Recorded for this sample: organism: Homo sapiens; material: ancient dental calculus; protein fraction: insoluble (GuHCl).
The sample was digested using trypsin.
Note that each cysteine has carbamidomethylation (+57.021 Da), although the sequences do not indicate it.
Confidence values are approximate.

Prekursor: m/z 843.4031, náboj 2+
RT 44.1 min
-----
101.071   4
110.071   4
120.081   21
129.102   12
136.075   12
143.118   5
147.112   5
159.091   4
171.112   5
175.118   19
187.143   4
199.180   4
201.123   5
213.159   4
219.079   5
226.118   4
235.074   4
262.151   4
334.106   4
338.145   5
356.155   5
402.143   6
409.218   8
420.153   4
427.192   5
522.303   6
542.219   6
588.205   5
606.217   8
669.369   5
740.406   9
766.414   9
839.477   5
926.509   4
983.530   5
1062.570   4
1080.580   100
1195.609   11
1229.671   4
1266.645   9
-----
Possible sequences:
#1 SGGSMADPGSVAFLFSR: confident
Elemental formula: C73H112N20O24S | Calculated mass: 1684.7879 Da | Explained intensity: 70% | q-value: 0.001 | Measured neutral mass: 1684.792 Da | Order not shown by the fragments: S1-M5
Labelled peaks:
y1: 175.118
y2: 262.151
y3: 409.218
y4: 522.303
y5: 669.369
y6: 740.406
y7: 839.477
y8: 926.509
y9: 983.530
y10: 1080.580
y11: 1195.609
y12: 1266.645
b5: 420.153
b7: 606.217
y10-H2O: 1062.570
b5-H2O: 402.143
b7-H2O: 588.205
internal VA-CO: 143.118
internal VA: 171.112
internal SM: 219.079
imm(F): 120.081